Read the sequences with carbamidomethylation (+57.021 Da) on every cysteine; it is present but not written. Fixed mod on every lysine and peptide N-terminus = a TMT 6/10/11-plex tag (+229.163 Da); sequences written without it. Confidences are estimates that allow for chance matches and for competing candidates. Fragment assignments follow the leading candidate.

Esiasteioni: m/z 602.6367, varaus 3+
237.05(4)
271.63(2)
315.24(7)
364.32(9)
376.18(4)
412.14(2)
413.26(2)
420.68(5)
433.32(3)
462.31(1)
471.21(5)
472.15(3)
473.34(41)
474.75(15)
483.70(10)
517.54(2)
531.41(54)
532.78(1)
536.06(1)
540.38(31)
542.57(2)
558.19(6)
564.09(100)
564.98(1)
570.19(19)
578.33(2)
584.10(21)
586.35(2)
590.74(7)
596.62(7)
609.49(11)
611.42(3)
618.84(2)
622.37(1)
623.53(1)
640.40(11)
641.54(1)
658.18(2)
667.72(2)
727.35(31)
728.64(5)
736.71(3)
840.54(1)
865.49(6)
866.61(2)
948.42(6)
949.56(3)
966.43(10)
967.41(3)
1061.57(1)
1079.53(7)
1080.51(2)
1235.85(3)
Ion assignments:
y1 376.18
y2 473.34
y3 640.40
y4 727.35
y4(2+) 364.32
y5(2+) 420.68
y6(2+) 471.21
b5 865.49
b5(2+) 433.32
b6 966.43
b6(2+) 483.70
b7 1079.53
b7(2+) 540.38
b8(2+) 584.10
y4-H3PO4(2+) 315.24
b6-H2O 948.42
b6-H2O(2+) 474.75
b7-H2O(2+) 531.41
parent-H3PO4(3+) 570.19
parent-H2O(3+) 596.62
y3 13C 641.54
b5 13C 866.61
b6-H2O 13C 949.56
b6 13C 967.41
b7 13C 1080.51
Assignment: DDYLETLSS(ph)PK
ID confidence: 99%
Formula: C71[13C]8H127N14[15N]2O29P | Calculated monoisotopic mass: 1804.8902 Da | Error: -1.0 ppm | Share of listed intensity explained: 65% | Precursor neutral mass: 1804.888 Da | Order not fixed by the main ion series: D1-E5

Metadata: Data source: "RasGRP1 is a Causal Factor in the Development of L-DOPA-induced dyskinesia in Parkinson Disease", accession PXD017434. The sample was obtained from Mus musculus. Experimental condition: material: striatum; treatment: L-DOPA; extract: phosphopeptide enrichment (Fe-NTA). Digestion protease: trypsin. How were the spectra acquired? On Orbitrap Fusion, using CID. Fragment m/z values are accurate only to about 0.5.